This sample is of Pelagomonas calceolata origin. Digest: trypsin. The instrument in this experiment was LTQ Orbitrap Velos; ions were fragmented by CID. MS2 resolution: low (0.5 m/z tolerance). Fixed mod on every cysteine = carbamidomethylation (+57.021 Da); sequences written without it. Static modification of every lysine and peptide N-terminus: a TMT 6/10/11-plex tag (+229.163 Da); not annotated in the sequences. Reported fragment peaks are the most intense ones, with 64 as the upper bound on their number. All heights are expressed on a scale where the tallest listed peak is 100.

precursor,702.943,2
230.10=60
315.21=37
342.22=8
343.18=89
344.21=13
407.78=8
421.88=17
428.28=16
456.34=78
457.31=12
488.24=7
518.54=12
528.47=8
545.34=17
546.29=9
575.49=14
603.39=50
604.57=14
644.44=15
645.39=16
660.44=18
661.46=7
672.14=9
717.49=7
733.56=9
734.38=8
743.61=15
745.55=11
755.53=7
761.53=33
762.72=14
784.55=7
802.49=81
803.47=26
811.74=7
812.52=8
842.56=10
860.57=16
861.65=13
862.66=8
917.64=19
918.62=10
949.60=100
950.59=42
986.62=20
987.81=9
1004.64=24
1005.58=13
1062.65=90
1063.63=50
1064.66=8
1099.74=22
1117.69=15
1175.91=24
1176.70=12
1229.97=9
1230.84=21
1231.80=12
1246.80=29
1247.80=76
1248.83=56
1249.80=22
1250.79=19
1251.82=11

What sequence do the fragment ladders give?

The precursor at m/z 702.943, charge 2+, has a neutral mass of 1403.871 Da.

The y ions, taken from the C-terminus, build up from water plus a proton (19.018):
y? 488.24: +469.22 = an open gap
y? 545.34: +57.10 = G
y? 644.44: +99.10 = V
y? 745.55: +101.11 = T
y? 802.49: +56.94 = G
y? 949.60: +147.11 = F
y? 1062.65: +113.05 = L/I
Subtracting the last y ion from MH+: 342.23 = L/I with the terminal +229.16

b ions in order from the N-terminus, measured from a proton (1.007):
b1 343.18: +342.17 = L/I with the terminal +229.16
b2 456.34: +113.16 = L/I
b3 603.39: +147.05 = F
b4 660.44: +57.05 = G
b5 761.53: +101.09 = T
b6 860.57: +99.04 = V
b7 917.64: +57.07 = G
b8 1004.64: +87.00 = S
b9 1117.69: +113.05 = L/I
b10 1230.84: +113.15 = L/I
MH+ minus water minus the last b ion: 156.03 = R

The matching peptide is LLFGTVGSLLR; 1403.870 Da is its calculated mass. Caveat: nothing in these steps tells L from I.

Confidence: 0.99
Annotation: 949.60 [y9] | 1062.65 [y10] | 343.18 [b1] | 802.49 [y8] | 456.34 [b2] | 603.39 [b3] | 1063.63 [y10 iso1] | 950.59 [y9 iso1] | 315.21 [a1] | 761.53 [b5] | 803.47 [y8 iso1] | 1004.64 [b8] | 1099.74 [b9-18] | 1230.84 [b10] | 986.62 [b8-18] | 917.64 [b7] | 660.44 [b4] | 545.34 [y5] | 860.57 [b6] | 428.28 [a2] | 1117.69 [b9] | 644.44 [y6] | 604.57 [b3 iso1] | 762.72 [b5 iso1] | 575.49 [a3] | 1005.58 [b8 iso1] | 457.31 [b2 iso1] | 1231.80 [b10 iso1] | 745.55 [y7] | 918.62 [b7 iso1] | 842.56 [b6-18] | 987.81 [b8-18 iso1] | 661.46 [b4 iso1] | 488.24 [y4] | 784.55 [y8-18]